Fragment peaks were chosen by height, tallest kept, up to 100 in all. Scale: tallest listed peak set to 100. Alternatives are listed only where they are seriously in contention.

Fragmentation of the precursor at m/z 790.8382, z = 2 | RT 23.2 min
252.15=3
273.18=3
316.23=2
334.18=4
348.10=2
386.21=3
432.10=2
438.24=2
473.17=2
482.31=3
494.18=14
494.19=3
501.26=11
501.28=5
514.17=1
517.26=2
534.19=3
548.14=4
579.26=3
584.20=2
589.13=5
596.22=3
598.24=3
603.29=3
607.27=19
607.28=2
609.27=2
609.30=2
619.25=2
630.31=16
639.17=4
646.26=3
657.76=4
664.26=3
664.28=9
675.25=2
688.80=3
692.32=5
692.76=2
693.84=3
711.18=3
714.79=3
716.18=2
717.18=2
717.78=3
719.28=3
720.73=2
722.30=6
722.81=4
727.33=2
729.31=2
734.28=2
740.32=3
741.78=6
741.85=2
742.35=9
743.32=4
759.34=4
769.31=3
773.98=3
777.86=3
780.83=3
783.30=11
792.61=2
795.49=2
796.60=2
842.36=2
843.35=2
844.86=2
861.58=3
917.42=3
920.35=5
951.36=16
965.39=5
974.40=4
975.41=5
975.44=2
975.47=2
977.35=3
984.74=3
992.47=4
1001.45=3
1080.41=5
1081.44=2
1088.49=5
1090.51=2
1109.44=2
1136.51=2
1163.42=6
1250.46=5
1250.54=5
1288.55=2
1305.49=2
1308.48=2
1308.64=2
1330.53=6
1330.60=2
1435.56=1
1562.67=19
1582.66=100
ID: HLY(+79.97)IGGDDEPQEK, probability 0.99
Molecular formula: C65H98N17O27P | Calculated monoisotopic mass: 1579.6556 Da | Precursor mass error: +4.0 ppm | Bond coverage: 9 of 12 | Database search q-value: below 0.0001 | Taxon: Homo sapiens | Precursor neutral mass: 1579.662 Da | Order not shown by the fragments: G6-D8, P10-Q11
Fragment matches:
- 501.26: y4
- 630.31: y5
- 974.40: y9
- 1330.53: y11
- 722.30: y12²⁺
- 494.18: b3
- 607.27: b4
- 664.28: b5
- 951.36: b8
- 1080.41: b9
- 1305.49: b11
- 717.78: b12²⁺
- 386.21: y3-H2O
- 727.33: y6-H2O
- 842.36: y7-H2O
- 843.35: y7-NH3
- 741.85: precursor-H3PO4²⁺

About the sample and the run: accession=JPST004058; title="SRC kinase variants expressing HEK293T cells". The sample analysed here came from Homo sapiens. Digested with trypsin.